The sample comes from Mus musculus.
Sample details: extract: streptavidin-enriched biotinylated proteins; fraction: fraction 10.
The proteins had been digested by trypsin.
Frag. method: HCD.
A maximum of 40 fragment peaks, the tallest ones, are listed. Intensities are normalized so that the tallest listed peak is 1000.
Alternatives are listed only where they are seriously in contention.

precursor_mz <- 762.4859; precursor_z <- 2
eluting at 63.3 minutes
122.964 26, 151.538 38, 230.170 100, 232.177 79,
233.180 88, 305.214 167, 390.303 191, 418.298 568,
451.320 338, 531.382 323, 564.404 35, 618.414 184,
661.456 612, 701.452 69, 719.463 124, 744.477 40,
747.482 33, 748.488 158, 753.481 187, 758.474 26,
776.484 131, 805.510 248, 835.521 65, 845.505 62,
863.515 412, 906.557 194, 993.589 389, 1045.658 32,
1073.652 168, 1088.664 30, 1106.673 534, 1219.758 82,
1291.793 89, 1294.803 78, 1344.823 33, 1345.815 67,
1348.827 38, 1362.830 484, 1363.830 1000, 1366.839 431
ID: [TMTpro]-ILSTGSPLK[TMTpro]
Assignment confidence: very high, 99%
Formula: C57[13C]14H124N12[15N]4O19
Bond coverage: 8 of 8
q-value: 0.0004
Organism: Mus musculus
Specificity: one end was not made by the enzyme
Order not fixed by the main ion series: none
Peak assignments:
451.320 y(1)
564.404 y(2)
661.456 y(3)
748.488 y(4)
805.510 y(5)
906.557 y(6)
993.589 y(7)
1106.673 y(8)
418.298 b(1)
531.382 b(2)
618.414 b(3)
719.463 b(4)
776.484 b(5)
863.515 b(6)
1073.652 b(8)
1088.664 y(8)-H2O
701.452 b(4)-H2O
758.474 b(5)-H2O
845.505 b(6)-H2O
390.303 a(1)
835.521 a(6)
1045.658 a(8)
753.481 prec-H2O^2+
305.214 tag ion